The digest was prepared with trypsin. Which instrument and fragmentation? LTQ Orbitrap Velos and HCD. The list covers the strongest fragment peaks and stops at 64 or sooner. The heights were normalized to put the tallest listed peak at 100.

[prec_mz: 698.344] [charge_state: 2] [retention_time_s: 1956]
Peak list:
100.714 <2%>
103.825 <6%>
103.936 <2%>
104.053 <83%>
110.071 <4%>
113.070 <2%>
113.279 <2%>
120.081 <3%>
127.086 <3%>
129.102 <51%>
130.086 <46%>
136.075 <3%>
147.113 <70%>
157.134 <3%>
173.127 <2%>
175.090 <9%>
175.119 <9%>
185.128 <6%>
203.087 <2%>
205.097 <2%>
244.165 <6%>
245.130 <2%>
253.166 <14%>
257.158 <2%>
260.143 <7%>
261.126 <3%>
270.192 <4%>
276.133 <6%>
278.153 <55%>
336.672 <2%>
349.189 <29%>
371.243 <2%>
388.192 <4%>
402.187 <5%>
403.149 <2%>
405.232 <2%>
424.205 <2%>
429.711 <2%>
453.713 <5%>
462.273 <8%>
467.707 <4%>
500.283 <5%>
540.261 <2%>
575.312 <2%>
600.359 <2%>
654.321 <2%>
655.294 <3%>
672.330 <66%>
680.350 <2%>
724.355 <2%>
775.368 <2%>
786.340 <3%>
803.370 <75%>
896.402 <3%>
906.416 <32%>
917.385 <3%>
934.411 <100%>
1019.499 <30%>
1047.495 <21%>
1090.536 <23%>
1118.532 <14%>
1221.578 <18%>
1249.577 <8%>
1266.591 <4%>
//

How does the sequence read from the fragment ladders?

With a charge of 2+, the precursor at m/z 698.344 amounts to 1394.673 Da as a neutral molecule.

y-ion series, C-terminus onward, starting at 19.018 (water plus a proton):
y1 147.113: +128.095 = K
y2 278.153: +131.040 = M
y3 349.189: +71.036 = A
y4 462.273: +113.084 = L/I
y6 724.355: +262.082 = a gap that could be D + F, or D + M(+15.99), or M + M
y8 896.402: +172.047 = a gap that could be D + G
End of the y ladder to MH+: 499.28 = an open gap

b series (read from the N-terminus; start 1.007, a proton):
b2 270.192: +269.185 = a gap that could be L/I + R
b3 371.243: +101.051 = T
b4 500.283: +129.040 = E
b6 672.330: +172.047 = a gap that could be D + G
b7 803.370: +131.040 = M
b8 934.411: +131.041 = M
b9 1047.495: +113.084 = L/I
b10 1118.532: +71.037 = A
b11 1249.577: +131.045 = M
From the final b ion to the full peptide (MH+, water subtracted): 128.09 = K

The steps fix (269.185 Da)TE(172.047 Da)MMLAMK, where a mass stands for residues that they leave open. Any L could be I.

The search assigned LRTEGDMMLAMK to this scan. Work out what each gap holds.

269.185: LR, 269.185 by calculation
172.047: GD, 172.048 by calculation
Its calculated mass is 1394.672 Da, and the precursor gives 1394.673.

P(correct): 99%
Fragment ions:
* 934.411 = b8
* 104.053 = Imm-M
* 803.370 = b7
* 147.113 = y1
* 672.330 = b6
* 278.153 = y2
* 129.102 = y1-18
* 130.086 = y1-17
* 906.416 = a8
* 1019.499 = a9
* 349.189 = y3
* 1090.536 = a10
* 1047.495 = b9
* 1221.578 = a11
* 1118.532 = b10
* 253.166 = b2-17
* 175.090 = int AM-28
* 462.273 = y4
* 1249.577 = b11
* 260.143 = y2-18
* 185.128 = int LA
* 500.283 = b4
* 402.187 = b7^2+
* 270.192 = b2
* 467.707 = b8^2+
* 261.126 = y2-17
* 157.134 = int LA-28
* 896.402 = y8
* 917.385 = b8-17
* 786.340 = b7-17
* 654.321 = b6-18
* 336.672 = b6^2+
* 203.087 = int AM
* 724.355 = y6
* 245.130 = int ML
* 371.243 = b3